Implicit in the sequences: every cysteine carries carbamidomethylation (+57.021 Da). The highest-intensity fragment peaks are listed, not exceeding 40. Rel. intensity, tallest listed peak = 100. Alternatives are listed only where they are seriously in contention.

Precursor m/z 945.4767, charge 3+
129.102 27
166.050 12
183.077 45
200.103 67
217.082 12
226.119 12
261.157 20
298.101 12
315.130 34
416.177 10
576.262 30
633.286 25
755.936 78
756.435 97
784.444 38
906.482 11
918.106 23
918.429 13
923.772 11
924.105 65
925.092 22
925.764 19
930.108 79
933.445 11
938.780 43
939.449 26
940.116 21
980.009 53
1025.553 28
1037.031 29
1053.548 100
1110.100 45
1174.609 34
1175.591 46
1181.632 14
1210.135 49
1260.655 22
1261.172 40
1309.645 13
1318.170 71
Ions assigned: 183.077 b2-NH3, 200.103 b2, 217.082 internal-DT, 298.101 b3-NH3, 315.130 b3, 416.177 b4, 576.262 y5, 633.286 y6, 784.444 y15++, 906.482 y17++, 980.009 y18++, 1053.548 y19++, 1110.100 y20++, 1174.609 y21++, 1210.135 y22++, 1260.655 y23++, 1309.645 y24-NH3++, 1318.170 y24++
Proposed peptide: AQDTAELFFEDIRLPASALLGEENKG (90%)
Mods: none; Chemical formula: C125H196N32O43; Theoretical neutral mass: 2833.4134 Da; Precursor error: -1.8 ppm; Protein match: Long-chain specific acyl-CoA dehydrogenase, mitochondrial (ACADL, P28330); Location: 255-280; Protein's organism: Homo sapiens; Measured neutral mass: 2833.408 Da

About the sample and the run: The sample comes from Homo sapiens. How were the ions fragmented? By HCD.